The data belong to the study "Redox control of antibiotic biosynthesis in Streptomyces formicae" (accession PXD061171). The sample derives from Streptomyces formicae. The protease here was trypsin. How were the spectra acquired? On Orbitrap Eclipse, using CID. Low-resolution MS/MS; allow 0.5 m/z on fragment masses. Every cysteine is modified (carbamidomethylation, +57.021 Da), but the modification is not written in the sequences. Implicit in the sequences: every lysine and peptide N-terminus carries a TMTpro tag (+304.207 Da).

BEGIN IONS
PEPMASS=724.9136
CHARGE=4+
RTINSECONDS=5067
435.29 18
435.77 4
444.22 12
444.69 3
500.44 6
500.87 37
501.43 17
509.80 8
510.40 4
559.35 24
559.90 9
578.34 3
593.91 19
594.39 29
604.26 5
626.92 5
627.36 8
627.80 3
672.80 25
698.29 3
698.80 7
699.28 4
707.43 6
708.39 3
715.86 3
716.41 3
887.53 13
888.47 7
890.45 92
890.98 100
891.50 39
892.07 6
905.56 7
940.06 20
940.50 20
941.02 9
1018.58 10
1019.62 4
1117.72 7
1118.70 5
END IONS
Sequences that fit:
1. LLGETSIVPAVNQIELHPHLQQR (prob. 60%)
2. other (prob. 40%)
Measured neutral mass: 2895.625 Da
Annotated peaks: y(15)++ = 890.98, y(15)+++ = 594.39, b(8)++ = 559.35, y(16)++ = 940.50, b(6)-H2O = 887.53, b(7) = 1018.58, y(16)+++ = 627.36, b(6)-H2O 13C = 888.47, b(8) = 1117.72, b(6) = 905.56, b(8) 13C = 1118.70, b(7) 13C = 1019.62